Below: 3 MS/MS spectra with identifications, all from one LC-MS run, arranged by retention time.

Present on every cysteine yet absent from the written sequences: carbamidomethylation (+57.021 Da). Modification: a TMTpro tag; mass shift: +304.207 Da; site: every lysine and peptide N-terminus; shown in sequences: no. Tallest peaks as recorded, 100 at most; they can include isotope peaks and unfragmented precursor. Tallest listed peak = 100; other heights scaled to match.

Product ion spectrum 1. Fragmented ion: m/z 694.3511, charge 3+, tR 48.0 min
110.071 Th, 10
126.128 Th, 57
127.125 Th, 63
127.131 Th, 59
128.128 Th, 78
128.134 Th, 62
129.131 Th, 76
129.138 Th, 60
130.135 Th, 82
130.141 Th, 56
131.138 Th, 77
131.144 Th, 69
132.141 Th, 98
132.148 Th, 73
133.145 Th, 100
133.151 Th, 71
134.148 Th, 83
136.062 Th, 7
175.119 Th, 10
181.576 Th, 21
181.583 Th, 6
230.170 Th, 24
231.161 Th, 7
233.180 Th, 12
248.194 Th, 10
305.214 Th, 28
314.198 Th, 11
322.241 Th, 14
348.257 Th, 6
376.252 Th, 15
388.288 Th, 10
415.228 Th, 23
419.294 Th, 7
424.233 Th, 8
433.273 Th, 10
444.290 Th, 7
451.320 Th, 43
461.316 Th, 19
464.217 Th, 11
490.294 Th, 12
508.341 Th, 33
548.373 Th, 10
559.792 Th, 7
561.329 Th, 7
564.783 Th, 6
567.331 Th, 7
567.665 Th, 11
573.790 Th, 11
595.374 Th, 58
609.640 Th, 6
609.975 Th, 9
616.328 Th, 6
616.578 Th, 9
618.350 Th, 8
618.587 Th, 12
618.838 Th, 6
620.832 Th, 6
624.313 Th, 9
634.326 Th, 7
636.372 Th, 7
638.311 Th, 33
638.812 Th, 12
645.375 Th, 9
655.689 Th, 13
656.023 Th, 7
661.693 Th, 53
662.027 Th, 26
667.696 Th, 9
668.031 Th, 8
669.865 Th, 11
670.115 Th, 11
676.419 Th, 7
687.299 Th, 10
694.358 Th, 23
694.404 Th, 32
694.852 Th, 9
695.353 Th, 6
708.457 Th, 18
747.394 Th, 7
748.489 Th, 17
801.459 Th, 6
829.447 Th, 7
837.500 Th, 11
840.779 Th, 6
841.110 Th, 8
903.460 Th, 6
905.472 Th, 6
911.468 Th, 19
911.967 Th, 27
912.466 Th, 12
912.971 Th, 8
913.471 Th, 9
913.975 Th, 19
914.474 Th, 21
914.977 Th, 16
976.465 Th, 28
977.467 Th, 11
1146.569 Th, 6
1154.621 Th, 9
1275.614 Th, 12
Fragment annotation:
451.320 y1 +K
508.341 y2 +G
595.374 y3 +S
708.457 y4 +L
837.500 y5 +E
1154.621 y8 +STE
461.316 b1 +R
231.161 b1^2+
464.217 b5^2+
687.299 b9^2+
314.198 b3-H3PO4^2+
829.447 b5-H3PO4
415.228 b5-H3PO4^2+
1146.569 b8-H3PO4
573.790 b8-H3PO4^2+
1275.614 b9-H3PO4
638.311 b9-H3PO4^2+
661.693 precursor-H3PO4^3+
305.214 cleaved tag
126.128 tag reporter
127.125 tag reporter
127.131 tag reporter
128.128 tag reporter
128.134 tag reporter
129.131 tag reporter
129.138 tag reporter
130.135 tag reporter
130.141 tag reporter
131.138 tag reporter
131.144 tag reporter
132.141 tag reporter
132.148 tag reporter
133.145 tag reporter
133.151 tag reporter
134.148 tag reporter
638.812 b9-H3PO4^2+ iso1
662.027 precursor-H3PO4^3+ iso1
Possible sequences: {"RPS[+79.9663]SDSTEELSGK": "90%", "RPSS[+79.9663]DSTEELSGK": "5%"}
The peaks do not settle the modification site.
Mods: phosphorylation on S3; Theoretical neutral mass: 2080.0335 Da; Intensity explained: 70%; Cleavages seen: 7 of 12; Organism: Mus musculus

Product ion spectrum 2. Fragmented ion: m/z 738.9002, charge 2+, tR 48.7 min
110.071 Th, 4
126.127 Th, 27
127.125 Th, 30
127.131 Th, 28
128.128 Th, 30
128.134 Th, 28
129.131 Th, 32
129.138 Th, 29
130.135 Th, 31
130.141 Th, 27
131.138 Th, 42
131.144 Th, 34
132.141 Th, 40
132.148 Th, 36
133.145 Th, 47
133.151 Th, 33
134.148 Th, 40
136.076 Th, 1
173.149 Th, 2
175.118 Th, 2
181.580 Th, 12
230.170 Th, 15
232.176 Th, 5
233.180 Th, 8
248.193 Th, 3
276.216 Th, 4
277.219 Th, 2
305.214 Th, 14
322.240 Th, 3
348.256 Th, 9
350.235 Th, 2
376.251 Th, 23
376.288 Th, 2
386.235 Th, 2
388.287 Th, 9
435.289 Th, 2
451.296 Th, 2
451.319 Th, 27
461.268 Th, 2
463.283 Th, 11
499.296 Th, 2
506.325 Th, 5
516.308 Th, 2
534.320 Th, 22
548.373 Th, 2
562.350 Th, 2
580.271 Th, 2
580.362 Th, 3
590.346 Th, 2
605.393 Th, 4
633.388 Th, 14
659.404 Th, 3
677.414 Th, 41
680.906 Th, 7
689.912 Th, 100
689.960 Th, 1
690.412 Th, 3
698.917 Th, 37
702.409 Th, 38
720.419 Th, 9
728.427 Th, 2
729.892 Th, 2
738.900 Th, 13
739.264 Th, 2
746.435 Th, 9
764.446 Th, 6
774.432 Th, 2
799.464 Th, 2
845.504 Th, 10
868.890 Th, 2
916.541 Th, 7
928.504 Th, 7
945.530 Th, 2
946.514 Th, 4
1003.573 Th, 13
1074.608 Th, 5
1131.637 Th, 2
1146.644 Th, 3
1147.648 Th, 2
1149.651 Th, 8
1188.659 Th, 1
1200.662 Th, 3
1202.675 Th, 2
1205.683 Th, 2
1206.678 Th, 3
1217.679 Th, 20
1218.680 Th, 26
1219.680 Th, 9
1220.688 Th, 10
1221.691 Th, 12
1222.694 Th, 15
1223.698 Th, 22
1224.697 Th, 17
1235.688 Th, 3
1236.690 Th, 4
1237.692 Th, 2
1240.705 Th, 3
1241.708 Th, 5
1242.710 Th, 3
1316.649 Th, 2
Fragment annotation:
451.319 y1 +K
580.362 y2 +E
677.414 y3 +P
376.251 b1 +A
463.283 b2 +S
534.320 b3 +A
633.388 b4 +V
562.350 y2-H2O
659.404 y3-H2O
746.435 y4-H3PO4
845.504 y5-H3PO4
916.541 y6-H3PO4
1003.573 y7-H3PO4
516.308 b3-H2O
702.409 b5-H3PO4
799.464 b6-H3PO4
928.504 b7-H3PO4
348.256 a1
435.289 a2
506.325 a3
605.393 a4
689.912 precursor-H3PO4^2+
729.892 precursor-H2O^2+
738.900 precursor^2+
305.214 cleaved tag
126.127 tag reporter
127.125 tag reporter
127.131 tag reporter
128.128 tag reporter
128.134 tag reporter
129.131 tag reporter
129.138 tag reporter
130.135 tag reporter
130.141 tag reporter
131.138 tag reporter
131.144 tag reporter
132.141 tag reporter
132.148 tag reporter
133.145 tag reporter
133.151 tag reporter
134.148 tag reporter
690.412 precursor-H3PO4^2+ iso1
Possible sequences: {"ASAVS[+79.9663]PEK": "99%"}
Mods: phosphorylation on S5; Theoretical neutral mass: 1475.7882 Da; Intensity explained: 73%; Cleavages seen: 7 of 7; Organism: Mus musculus

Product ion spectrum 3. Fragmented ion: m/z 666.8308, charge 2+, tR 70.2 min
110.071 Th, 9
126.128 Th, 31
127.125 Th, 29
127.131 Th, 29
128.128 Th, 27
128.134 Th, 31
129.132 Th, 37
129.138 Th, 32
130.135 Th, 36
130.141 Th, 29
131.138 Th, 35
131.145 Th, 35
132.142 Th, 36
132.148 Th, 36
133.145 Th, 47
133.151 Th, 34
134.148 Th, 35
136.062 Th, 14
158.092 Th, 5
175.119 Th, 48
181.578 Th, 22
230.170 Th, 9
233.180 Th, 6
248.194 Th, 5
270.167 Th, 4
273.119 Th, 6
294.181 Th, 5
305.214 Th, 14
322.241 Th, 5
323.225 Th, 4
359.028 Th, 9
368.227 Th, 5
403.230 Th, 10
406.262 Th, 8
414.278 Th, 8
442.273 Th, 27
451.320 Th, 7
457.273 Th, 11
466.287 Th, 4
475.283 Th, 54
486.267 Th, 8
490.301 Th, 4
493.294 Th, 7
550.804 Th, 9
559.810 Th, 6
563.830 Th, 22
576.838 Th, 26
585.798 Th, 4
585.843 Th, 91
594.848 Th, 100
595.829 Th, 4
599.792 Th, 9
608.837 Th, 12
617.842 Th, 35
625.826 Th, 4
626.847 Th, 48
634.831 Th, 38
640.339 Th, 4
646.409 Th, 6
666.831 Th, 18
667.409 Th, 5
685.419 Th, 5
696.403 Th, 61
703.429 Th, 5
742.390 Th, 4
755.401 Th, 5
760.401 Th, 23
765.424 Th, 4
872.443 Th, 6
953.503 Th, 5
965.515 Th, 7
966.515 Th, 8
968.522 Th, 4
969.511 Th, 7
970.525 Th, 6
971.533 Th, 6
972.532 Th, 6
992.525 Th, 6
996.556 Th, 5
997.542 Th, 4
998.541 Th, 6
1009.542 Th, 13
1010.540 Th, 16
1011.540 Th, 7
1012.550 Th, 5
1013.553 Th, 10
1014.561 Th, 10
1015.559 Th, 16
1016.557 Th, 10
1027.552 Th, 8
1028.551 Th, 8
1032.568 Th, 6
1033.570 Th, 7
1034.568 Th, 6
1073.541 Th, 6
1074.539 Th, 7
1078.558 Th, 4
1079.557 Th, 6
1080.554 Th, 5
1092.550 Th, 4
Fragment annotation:
175.119 y1 +R
403.230 y3 +LD
760.401 y6 +PLM[+15.9949]
406.262 b1 +T
158.092 y1-NH3
273.119 y2-NH3
486.267 y4-CH4SO
696.403 y6-CH4SO
742.390 y6-H2O
475.283 b2-H3PO4
685.419 b4-H3PO4
617.842 precursor-H3PO4^2+
634.831 precursor-CH4SO^2+
666.831 precursor^2+
305.214 cleaved tag
126.128 tag reporter
127.125 tag reporter
127.131 tag reporter
128.128 tag reporter
128.134 tag reporter
129.132 tag reporter
129.138 tag reporter
130.135 tag reporter
130.141 tag reporter
131.138 tag reporter
131.145 tag reporter
132.142 tag reporter
132.148 tag reporter
133.145 tag reporter
133.151 tag reporter
134.148 tag reporter
Possible sequences: {"TS[+79.9663]PLM[+15.9949]LDR": "99%"}
Mods: phosphorylation on S2 and oxidation on M5; Theoretical neutral mass: 1331.6481 Da; Intensity explained: 54%; Cleavages seen: 4 of 7; Organism: Mus musculus

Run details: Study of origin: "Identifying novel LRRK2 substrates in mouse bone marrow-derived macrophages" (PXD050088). organism=Mus musculus. Enzymatic digestion was performed using trypsin. MS instrument: Orbitrap Eclipse | fragmentation: HCD.